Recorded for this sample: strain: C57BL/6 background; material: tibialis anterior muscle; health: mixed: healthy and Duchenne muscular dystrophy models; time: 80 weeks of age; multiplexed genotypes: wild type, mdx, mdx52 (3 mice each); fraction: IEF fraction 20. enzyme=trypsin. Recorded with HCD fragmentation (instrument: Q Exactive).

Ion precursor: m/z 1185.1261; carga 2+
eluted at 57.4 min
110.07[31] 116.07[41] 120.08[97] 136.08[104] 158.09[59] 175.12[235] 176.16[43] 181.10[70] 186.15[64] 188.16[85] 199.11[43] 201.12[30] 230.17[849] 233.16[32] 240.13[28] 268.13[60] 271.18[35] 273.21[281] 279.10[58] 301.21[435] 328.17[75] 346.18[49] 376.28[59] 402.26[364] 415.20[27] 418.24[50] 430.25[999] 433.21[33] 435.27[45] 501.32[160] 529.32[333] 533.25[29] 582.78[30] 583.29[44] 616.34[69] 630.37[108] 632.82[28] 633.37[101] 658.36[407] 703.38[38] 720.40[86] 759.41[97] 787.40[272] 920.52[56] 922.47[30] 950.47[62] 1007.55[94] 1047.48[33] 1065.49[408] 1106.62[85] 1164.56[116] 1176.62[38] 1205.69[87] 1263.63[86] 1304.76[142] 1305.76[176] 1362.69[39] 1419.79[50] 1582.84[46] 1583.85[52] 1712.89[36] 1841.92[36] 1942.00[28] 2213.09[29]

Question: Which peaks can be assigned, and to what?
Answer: 175.12 = y1+ | 435.27 = y3+ | 633.37 = y5+ | 720.40 = y6+ | 920.52 = y8+ | 1007.55 = y9+ | 1106.62 = y10+ | 1205.69 = y11+ | 1304.76 = y12+ | 1419.79 = y13+ | 1582.84 = y14+ | 301.21 = b1+ | 430.25 = b2+ | 529.32 = b3+ | 658.36 = b4+ | 787.40 = b5+ | 950.47 = b6+ | 1065.49 = b7+ | 1164.56 = b8+ | 1263.63 = b9+ | 1362.69 = b10+ | 158.09 = y1-NH3+ | 271.18 = y2-NH3+ | 418.24 = y3-NH3+ | 616.34 = y5-NH3+ | 703.38 = y6-NH3+ | 1047.48 = b7-H2O+ | 273.21 = a1+ | 402.26 = a2+ | 501.32 = a3+ | 630.37 = a4+ | 759.41 = a5+ | 922.47 = a6+ | 1176.62 = prec-NH3++ | 181.10 = int PT-H2O | 199.11 = int PT | 201.12 = int TV | 279.10 = int YD | 328.17 = int PTF-H2O | 346.18 = int PTF | 433.21 = int SPTF | 120.08 = imm(F) | 136.08 = imm(Y) | 230.17 = whole tag | 1305.76 = y12+ M+1 | 1583.85 = y14+ M+1

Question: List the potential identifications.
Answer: [+229.1629]-AEVEEYDVVVSTVSPTFIR
Assignment confidence: firm

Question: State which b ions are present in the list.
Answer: b1, b2, b3, b4, b5, b6, b7, b8, b9 and b10.

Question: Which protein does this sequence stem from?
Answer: Dehydrogenase/reductase SDR family member 7C (Dhrs7c, Q8CHS7), residues 207 to 225.